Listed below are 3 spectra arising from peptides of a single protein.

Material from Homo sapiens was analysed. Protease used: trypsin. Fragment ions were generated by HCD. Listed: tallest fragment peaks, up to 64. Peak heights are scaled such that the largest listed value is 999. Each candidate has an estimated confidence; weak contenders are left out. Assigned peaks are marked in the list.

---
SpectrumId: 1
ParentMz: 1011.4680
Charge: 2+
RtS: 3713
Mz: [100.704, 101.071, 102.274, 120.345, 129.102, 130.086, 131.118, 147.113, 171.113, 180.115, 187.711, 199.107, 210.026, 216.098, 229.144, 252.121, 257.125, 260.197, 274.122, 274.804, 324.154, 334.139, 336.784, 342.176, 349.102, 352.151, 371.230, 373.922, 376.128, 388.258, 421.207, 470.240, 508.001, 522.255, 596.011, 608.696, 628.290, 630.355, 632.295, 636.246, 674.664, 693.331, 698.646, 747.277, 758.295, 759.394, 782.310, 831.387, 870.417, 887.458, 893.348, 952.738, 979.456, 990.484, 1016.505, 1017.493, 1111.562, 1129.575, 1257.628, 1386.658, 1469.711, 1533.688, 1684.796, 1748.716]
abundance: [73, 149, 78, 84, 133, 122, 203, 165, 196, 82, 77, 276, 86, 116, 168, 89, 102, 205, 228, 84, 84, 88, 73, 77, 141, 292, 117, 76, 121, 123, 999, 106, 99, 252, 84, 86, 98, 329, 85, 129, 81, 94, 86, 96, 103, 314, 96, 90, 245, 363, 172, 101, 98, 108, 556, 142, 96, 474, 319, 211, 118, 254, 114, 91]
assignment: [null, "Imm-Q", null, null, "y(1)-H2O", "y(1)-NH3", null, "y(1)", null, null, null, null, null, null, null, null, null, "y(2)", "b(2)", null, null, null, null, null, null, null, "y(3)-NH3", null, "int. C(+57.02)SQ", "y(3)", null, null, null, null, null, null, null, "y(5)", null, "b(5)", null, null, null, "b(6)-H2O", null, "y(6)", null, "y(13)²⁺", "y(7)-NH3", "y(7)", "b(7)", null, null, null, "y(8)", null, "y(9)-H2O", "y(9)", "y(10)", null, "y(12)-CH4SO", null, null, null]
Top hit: LC(+57.02)SQM(+15.99)EQLEQENQQLK [almost certain, 99%]

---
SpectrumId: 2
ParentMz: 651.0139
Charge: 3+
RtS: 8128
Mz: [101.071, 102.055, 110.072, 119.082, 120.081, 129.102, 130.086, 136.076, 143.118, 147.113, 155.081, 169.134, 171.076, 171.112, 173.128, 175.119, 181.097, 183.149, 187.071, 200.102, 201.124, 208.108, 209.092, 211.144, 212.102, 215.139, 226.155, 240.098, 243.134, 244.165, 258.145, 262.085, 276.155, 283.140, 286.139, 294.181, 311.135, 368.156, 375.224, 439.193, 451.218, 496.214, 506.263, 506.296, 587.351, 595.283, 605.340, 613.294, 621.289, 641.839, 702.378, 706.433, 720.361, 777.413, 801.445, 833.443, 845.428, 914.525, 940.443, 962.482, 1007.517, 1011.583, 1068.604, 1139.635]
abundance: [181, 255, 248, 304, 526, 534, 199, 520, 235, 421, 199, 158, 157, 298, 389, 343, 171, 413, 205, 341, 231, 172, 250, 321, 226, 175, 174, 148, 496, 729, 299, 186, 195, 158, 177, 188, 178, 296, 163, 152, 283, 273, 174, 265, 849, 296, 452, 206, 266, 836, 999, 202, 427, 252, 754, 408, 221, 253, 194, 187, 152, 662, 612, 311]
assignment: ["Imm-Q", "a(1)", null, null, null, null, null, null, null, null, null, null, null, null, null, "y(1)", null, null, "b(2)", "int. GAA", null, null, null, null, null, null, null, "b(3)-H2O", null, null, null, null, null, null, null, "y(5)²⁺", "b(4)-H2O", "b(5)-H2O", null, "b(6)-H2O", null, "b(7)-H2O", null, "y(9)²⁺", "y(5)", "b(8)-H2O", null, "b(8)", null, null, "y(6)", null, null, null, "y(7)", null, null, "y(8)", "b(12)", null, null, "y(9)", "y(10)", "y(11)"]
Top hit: EGAAGAGVAQAGPLVDGELLR [almost certain, 99%]

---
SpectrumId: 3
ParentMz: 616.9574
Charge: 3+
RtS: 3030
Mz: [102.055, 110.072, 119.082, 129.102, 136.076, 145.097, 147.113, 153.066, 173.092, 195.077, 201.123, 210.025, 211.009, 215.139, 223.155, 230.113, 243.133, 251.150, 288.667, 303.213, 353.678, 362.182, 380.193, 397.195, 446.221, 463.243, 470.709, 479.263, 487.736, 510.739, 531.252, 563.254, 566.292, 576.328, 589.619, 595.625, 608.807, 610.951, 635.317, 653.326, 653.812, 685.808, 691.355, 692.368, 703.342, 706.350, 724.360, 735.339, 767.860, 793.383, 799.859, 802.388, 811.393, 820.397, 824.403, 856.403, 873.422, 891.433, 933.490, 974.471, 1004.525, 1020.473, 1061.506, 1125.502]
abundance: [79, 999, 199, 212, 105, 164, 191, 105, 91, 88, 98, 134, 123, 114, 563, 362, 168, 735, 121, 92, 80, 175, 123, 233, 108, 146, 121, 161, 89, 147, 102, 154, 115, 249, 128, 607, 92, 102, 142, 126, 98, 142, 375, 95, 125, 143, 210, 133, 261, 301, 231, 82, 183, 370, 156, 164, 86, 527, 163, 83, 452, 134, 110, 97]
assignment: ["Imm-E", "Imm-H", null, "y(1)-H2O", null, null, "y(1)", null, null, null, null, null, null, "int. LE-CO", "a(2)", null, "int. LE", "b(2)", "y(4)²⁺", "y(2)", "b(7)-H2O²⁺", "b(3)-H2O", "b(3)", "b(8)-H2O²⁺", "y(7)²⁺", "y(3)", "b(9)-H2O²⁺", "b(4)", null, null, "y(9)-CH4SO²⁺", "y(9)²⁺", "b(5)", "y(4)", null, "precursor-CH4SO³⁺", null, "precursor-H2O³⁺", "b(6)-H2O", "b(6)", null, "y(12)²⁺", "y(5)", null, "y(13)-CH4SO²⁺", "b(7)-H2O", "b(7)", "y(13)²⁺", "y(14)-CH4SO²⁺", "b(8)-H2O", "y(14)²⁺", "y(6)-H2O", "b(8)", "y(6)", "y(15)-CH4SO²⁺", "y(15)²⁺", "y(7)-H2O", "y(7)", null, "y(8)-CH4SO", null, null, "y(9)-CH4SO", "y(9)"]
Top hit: HLEVSSASM(+15.99)AEDLC(+57.02)RK [almost certain, 99%]

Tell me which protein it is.
GRIP1-associated protein 1 (GRIPAP1, Q4V328).

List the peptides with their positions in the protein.
LCSQMEQLEQENQQLK (103-118), EGAAGAGVAQAGPLVDGELLR (119-139), HLEVSSASMAEDLCRK (731-746).

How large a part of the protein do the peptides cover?
That is 53 of 841 residues, so 6%.